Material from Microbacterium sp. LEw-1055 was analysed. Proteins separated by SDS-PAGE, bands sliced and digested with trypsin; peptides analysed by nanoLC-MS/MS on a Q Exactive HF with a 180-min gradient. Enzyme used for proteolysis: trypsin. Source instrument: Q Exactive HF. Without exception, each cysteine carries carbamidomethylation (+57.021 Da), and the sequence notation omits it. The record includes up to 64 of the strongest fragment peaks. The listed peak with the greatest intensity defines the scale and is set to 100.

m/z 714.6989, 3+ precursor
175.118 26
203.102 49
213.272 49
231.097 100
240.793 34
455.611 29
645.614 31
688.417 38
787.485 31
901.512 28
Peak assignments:
175.118	y(1)
688.417	y(6)
787.485	y(7)
901.512	y(8)
231.097	b(2)
203.102	a(2)
Matches:
1. TEIGDHVHAGSHNVFVAPVR, 0.90
Explained intensity: 66%; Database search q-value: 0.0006; Neutral mass: 2141.075 Da; Residues the ladder does not order: T1-E2, I3-H12, F15-V19